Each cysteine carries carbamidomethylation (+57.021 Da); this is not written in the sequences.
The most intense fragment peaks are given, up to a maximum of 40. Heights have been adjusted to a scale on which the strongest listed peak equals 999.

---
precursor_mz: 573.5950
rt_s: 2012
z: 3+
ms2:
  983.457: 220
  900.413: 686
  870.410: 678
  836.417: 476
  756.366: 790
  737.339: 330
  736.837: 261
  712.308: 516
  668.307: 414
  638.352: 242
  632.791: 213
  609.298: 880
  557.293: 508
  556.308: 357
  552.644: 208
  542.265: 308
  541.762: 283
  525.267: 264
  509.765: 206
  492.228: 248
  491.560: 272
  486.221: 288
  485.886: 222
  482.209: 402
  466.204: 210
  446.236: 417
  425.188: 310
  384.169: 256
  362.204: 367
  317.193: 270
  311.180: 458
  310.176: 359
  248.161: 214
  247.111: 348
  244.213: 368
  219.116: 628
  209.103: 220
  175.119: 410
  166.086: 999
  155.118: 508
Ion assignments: y1+ +R 175.119 | y3+ +AA 317.193 | y4+ +E 446.236 | y5+ +Y 609.298 | y6+ +F 756.366 | y7+ +N 870.410 | y11++ 632.791 | y12++ +A 668.307 | y13++ +H 736.837 | y13+++ 491.560 | b2+ +M[Oxidation]V 247.111 | b3+ +H 384.169 | b7+ 712.308 | b8++ +H 425.188 | b9++ +N 482.209 | a2+ 219.116 | internal HA 209.103 | y13++ 13C 737.339
Candidate: M[Oxidation]VHAAGEHNFYEAAR
Match confidence: very strong
Mods: oxidation on M1
Formula: C74H107N23O23S
Calculated monoisotopic mass: 1717.7631 Da
Error: +0.0 ppm
Explained intensity: 49%
Cleavages seen: 10 of 14
Protein's organism: Entamoeba histolytica
Residues the ladder does not order: M1-V2, A5-E7
Likely also present: VM[Oxidation]DM[Oxidation]LYNTK (2+), giving y2+ 248.161 | y3+ 362.204 | y4+ 525.267 | y5+ 638.352 | y7+ 900.413

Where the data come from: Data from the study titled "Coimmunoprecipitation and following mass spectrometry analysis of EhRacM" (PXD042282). The sample is from Entamoeba histolytica HM-1:IMSS. Experimental condition: strain: HM-1:IMSS; material: trophozoites; genotype: HA-EhRacM overexpression; treatment: DSP crosslinking; medium: BIS medium; extract: anti-HA co-immunoprecipitation eluate. Cleaved with trypsin. Spectra from Orbitrap Fusion Lumos.